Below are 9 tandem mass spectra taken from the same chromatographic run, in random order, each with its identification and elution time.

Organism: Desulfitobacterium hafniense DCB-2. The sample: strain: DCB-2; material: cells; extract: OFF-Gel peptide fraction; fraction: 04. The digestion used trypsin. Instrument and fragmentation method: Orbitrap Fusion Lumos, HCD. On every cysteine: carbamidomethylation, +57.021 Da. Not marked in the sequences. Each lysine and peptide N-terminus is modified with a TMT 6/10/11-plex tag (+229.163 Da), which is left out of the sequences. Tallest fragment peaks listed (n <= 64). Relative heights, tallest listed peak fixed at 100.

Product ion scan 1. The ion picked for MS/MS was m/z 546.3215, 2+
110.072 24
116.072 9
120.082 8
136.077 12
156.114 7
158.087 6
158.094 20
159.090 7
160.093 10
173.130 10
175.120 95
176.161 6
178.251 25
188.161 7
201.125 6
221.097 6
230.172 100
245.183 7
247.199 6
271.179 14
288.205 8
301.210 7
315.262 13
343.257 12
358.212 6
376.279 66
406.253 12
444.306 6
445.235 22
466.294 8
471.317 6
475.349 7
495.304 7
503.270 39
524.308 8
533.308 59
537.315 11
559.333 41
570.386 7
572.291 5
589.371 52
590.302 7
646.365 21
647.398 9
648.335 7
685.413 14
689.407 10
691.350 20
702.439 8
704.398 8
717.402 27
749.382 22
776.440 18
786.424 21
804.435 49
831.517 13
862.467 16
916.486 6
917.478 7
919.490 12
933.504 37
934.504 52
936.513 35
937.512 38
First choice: LTDSASIR
Estimated confidence: secure, 99%
Fragment assignments: y1-NH3 158.094, y1 175.120, intact tag 230.172, y2-NH3 271.179, y2 288.205, a1 315.262, b1 343.257, y3-NH3 358.212, b2 444.306, y5 533.308, parent-H2O^2 537.315, b3 559.333, b4 646.365, y6 648.335, a5 689.407, b5 717.402, y7 749.382, a6 776.440, b6-H2O 786.424, b6 804.435
tR = 64.7 min

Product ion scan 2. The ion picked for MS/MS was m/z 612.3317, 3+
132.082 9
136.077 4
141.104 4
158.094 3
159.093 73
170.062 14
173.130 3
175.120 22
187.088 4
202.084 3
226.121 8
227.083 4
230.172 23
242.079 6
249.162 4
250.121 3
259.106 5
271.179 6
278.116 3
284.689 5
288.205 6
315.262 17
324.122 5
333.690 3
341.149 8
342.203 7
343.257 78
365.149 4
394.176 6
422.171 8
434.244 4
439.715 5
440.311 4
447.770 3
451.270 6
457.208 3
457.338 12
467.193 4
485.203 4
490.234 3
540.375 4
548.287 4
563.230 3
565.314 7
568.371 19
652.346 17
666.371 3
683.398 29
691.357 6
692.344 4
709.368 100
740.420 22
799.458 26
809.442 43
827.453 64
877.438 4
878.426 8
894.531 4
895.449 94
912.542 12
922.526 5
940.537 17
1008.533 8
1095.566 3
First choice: LPQDGSIWGSNYIR
Estimated confidence: secure, 99%
Fragment assignments: immonium Y 136.077, y1-NH3 158.094, immonium W 159.093, y1 175.120, SN internal 202.084, PQ internal 226.121, intact tag 230.172, NY-CO internal 250.121, GSN internal 259.106, y2-NH3 271.179, NY internal 278.116, y2 288.205, a1 315.262, PQD internal 341.149, b1 343.257, SNY internal 365.149, GSNY internal 422.171, y3-NH3 434.244, y7-NH3^2 439.715, b2 440.311, y3 451.270, PQDGS internal 485.203, a3 540.375, y9^2 548.287, y4 565.314, b3 568.371, y5 652.346, b4-NH3 666.371, b4 683.398, y6-H2O 691.357, y6-NH3 692.344, y6 709.368, b5 740.420, a6 799.458, b6-H2O 809.442, b6 827.453, y7-H2O 877.438, y7-NH3 878.426, y7 895.449, a7 912.542, b7-H2O 922.526, b7 940.537, y8 1008.533, y9 1095.566
tR = 97.5 min

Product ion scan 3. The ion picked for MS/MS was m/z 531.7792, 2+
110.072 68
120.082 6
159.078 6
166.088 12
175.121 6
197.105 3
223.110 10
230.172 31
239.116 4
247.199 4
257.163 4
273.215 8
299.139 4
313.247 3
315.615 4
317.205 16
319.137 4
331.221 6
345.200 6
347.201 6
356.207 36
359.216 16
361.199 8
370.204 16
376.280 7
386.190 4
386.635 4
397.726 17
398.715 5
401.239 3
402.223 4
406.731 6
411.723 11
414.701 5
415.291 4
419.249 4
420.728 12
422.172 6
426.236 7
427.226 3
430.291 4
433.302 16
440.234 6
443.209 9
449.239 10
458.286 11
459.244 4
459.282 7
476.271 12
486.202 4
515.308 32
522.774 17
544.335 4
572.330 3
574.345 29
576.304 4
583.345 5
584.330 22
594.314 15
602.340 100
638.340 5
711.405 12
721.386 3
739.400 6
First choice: EVGSHTGF
Estimated confidence: secure, 99%
Fragment assignments: immonium H 110.072, immonium F 120.082, TG internal 159.078, y1 166.088, y2 223.110, intact tag 230.172, HT internal 239.116, a1 331.221, b1 359.216, b5-H2O^2 361.199, b5^2 370.204, b6-H2O^2 411.723, b6^2 420.728, a2 430.291, b7-H2O^2 440.234, y4-H2O 443.209, b7^2 449.239, b2 458.286, b3 515.308, parent-H2O^2 522.774, a4 574.345, b4-H2O 584.330, b4 602.340, a5 711.405, b5-H2O 721.386, b5 739.400
tR = 61.8 min

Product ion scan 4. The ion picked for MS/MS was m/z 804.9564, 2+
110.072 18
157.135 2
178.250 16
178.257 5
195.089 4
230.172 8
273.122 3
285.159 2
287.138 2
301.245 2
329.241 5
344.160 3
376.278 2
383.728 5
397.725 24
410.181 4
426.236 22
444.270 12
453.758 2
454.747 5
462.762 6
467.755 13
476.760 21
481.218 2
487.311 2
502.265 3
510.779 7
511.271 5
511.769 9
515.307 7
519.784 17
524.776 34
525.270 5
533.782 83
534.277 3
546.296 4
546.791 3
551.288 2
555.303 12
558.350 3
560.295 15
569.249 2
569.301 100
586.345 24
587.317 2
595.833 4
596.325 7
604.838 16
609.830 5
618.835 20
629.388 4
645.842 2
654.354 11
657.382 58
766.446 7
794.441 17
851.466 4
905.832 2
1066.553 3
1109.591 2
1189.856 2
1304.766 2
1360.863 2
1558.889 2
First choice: VDAAAHGTNAVAIAV
Estimated confidence: secure, 99%
Fragment assignments: immonium H 110.072, HG internal 195.089, intact tag 230.172, GTN internal 273.122, NAV internal 285.159, TNA internal 287.138, a1 301.245, b1 329.241, GTNA internal 344.160, HGTN internal 410.181, b7^2 426.236, b2 444.270, b8-H2O^2 467.755, b8^2 476.760, a3 487.311, b3 515.307, b9-H2O^2 524.776, b9-NH3^2 525.270, b9^2 533.782, a4 558.350, b10-H2O^2 560.295, b10^2 569.301, b4 586.345, b11-H2O^2 609.830, b11^2 618.835, a5 629.388, b12-NH3^2 645.842, b12^2 654.354, b5 657.382, a6 766.446, b6 794.441, b7 851.466, b9 1066.553
tR = 83.8 min

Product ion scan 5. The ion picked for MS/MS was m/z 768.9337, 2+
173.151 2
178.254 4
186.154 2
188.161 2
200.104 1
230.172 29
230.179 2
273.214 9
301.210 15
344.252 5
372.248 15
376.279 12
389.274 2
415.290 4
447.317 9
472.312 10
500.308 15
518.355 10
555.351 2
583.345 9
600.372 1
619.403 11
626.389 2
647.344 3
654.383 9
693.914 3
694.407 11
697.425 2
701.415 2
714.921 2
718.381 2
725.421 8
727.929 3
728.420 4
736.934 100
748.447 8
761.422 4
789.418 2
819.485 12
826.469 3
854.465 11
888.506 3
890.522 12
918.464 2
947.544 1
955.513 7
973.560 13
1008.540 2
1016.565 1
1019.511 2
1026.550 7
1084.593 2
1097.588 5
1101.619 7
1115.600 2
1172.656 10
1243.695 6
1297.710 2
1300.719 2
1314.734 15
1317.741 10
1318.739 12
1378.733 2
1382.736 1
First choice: AAQM(ox)AAETAAK
Estimated confidence: secure, 99%
Fragment assignments: intact tag 230.172, a1 273.214, b1 301.210, a2 344.252, b2 372.248, y1 376.279, y2 447.317, a3 472.312, b3 500.308, y3 518.355, b4-CH4SO 583.345, y4 619.403, b4 647.344, b5-CH4SO 654.383, b5 718.381, b6-CH4SO 725.421, parent-CH4SO^2 736.934, y5 748.447, a6 761.422, b6 789.418, y6 819.485, b7-CH4SO 854.465, y7 890.522, b7 918.464, b8-CH4SO 955.513, y8-CH4SO 973.560, b8 1019.511, b9-CH4SO 1026.550, b10-CH4SO 1097.588, y9-CH4SO 1101.619, y10-CH4SO 1172.656
tR = 56.4 min

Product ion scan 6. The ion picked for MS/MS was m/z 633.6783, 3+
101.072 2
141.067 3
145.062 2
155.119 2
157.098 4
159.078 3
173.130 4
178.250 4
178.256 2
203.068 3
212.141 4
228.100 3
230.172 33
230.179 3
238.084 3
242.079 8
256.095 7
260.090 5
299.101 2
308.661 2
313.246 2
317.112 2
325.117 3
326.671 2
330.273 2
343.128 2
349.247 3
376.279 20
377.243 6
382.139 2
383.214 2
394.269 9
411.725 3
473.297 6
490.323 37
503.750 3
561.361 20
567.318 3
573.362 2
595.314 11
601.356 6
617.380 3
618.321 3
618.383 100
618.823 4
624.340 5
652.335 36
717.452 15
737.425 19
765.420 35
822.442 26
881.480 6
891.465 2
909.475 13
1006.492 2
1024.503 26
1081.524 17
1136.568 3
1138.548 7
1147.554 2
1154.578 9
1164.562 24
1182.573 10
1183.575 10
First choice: FW(diox)GLGSDGTVGANK
Estimated confidence: probable, 90%
Fragment assignments: GT-H2O internal 141.067, GS internal 145.062, VG internal 157.098, GT internal 159.078, SD internal 203.068, intact tag 230.172, GSD-H2O internal 242.079, GSD internal 260.090, GSDG internal 317.112, a1 349.247, y1 376.279, b1 377.243, y2-NH3 473.297, y2 490.323, y3 561.361, a2 567.318, b2 595.314, y4-NH3 601.356, y4 618.383, b3 652.335, y5 717.452, a4 737.425, b4 765.420, b5 822.442, a6 881.480, b6-H2O 891.465, b6 909.475, b7-H2O 1006.492, b7 1024.503, b8 1081.524, a9 1154.578, b9-H2O 1164.562, b9 1182.573, b9+i 1183.575
tR = 96.4 min

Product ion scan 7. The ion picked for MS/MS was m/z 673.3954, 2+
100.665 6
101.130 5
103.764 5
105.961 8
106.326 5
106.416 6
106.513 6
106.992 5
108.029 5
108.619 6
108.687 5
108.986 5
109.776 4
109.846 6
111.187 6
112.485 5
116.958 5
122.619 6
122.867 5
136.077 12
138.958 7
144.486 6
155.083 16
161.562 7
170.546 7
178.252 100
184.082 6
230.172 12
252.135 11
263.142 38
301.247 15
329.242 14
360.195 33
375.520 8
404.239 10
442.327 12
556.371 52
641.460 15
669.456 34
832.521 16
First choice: VLNIYPGPPF
Estimated confidence: secure, 99%
Fragment assignments: immonium Y 136.077, PG internal 155.083, intact tag 230.172, PGP internal 252.135, y2 263.142, a1 301.247, b1 329.242, y3 360.195, b2 442.327, b3 556.371, a4 641.460, b4 669.456, b5 832.521
tR = 123.3 min

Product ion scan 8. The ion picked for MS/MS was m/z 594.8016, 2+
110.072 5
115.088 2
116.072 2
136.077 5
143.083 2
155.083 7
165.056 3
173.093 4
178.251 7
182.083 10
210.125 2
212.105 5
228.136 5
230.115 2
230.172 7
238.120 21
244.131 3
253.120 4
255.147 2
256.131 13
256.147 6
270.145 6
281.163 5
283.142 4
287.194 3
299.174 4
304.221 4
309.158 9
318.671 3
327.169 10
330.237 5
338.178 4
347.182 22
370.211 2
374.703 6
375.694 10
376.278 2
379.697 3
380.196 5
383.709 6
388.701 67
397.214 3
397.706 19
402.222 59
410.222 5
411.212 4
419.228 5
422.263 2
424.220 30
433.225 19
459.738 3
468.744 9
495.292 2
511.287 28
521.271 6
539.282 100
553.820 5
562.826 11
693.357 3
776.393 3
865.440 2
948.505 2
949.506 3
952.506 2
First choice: GDHPGTAAAY
Estimated confidence: secure, 99%
Fragment assignments: immonium H 110.072, AA-CO internal 115.088, immonium Y 136.077, AA internal 143.083, PG internal 155.083, TA internal 173.093, y1 182.083, GTA-H2O internal 212.105, GTA internal 230.115, intact tag 230.172, PGT-H2O internal 238.120, TAA internal 244.131, y2 253.120, PGT internal 256.131, b1 287.194, PGTA internal 327.169, b5-H2O^2 338.178, b5^2 347.182, b6-H2O^2 388.701, b6^2 397.706, b2 402.222, b7-H2O^2 424.220, b7^2 433.225, b8-H2O^2 459.738, b8^2 468.744, a3 511.287, b3-H2O 521.271, b3 539.282, b5 693.357, b6-H2O 776.393, b7 865.440
tR = 50.8 min

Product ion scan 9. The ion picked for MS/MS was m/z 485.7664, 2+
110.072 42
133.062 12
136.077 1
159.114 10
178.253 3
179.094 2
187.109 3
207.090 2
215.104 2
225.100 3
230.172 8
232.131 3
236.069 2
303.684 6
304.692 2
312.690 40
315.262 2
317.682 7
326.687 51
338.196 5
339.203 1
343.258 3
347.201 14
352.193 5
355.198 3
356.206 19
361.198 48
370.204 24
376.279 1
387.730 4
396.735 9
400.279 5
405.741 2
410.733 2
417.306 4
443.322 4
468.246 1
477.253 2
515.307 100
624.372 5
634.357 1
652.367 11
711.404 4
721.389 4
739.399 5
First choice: IGDHSVN
Estimated confidence: secure, 98%
Fragment assignments: immonium H 110.072, y1 133.062, SV-CO internal 159.114, SV internal 187.109, HS-H2O internal 207.090, y2-NH3 215.104, HS internal 225.100, intact tag 230.172, y2 232.131, a1 315.262, b4-H2O^2 317.682, b4^2 326.687, b1 343.258, b5-H2O^2 361.198, b5^2 370.204, b2 400.279, b6-H2O^2 410.733, parent-NH3^2 477.253, b3 515.307, a4 624.372, b4-H2O 634.357, b4 652.367, a5 711.404, b5-H2O 721.389, b5 739.399
tR = 51.8 min